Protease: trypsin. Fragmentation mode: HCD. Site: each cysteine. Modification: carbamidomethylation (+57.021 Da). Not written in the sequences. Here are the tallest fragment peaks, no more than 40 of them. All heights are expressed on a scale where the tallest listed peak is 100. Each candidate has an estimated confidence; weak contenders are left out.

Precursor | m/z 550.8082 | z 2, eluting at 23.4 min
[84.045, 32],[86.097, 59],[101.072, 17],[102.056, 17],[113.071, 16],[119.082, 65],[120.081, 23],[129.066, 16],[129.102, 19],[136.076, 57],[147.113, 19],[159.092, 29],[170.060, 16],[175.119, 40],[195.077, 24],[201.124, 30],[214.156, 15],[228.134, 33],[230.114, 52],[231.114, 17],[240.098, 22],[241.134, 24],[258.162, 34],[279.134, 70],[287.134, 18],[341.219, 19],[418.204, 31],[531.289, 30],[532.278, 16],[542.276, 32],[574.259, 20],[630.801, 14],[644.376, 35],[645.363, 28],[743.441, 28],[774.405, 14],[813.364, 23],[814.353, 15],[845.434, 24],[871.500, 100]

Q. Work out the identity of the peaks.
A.
175.119 y1 +R
418.204 y4 +GGE
531.289 y5 +I
644.376 y6 +L
743.441 y7 +V
871.500 y9 +GA
230.114 b2 +TQ
287.134 b3 +G
228.134 int. GAV
341.219 int. GAVL
84.045 Imm-E-H2O
86.097 Imm-L/I
101.072 Imm-Q
102.056 Imm-E

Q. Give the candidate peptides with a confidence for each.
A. TQGAVLIGGER (confidence 99%)

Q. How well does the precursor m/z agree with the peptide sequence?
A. Theoretical m/z 550.8066; mass error +3.0 ppm.